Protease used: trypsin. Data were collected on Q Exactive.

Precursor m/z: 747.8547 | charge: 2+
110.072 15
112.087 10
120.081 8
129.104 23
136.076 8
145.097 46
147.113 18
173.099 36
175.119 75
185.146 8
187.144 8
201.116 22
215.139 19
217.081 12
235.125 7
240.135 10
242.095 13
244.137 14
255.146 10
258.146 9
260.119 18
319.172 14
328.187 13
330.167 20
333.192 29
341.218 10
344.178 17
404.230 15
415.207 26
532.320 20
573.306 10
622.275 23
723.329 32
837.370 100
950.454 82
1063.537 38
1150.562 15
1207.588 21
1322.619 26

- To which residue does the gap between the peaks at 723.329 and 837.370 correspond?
  Spacing 114.041 -> asparagine (N), residue mass 114.043.

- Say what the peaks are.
  m/z 112.087: immonium R-NH3
m/z 145.097: a2
m/z 175.119: y1
m/z 217.081: SE internal
m/z 240.135: GSL-H2O internal
m/z 244.137: y2-H2O
m/z 258.146: GSL internal
m/z 319.172: y3
m/z 341.218: LLN internal
m/z 622.275: y6
m/z 723.329: y7
m/z 837.370: y8
m/z 950.454: y9
m/z 1063.537: y10
m/z 1150.562: y11
m/z 1207.588: y12
m/z 1322.619: y13

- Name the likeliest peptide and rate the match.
  TADGSLLNTSSEGSR
P(correct): 99%

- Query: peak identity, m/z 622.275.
  m/z 622.275 is assigned as y6, that is, the last 6 residues (SSEGSR), charge 1+.

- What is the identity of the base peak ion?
  The peak at m/z 837.370 is assigned to y8, which represents the last 8 residues (NTSSEGSR), charge 1+.

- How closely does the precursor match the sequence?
  The mass error is -0.6 ppm, as the calculated m/z is 747.8552.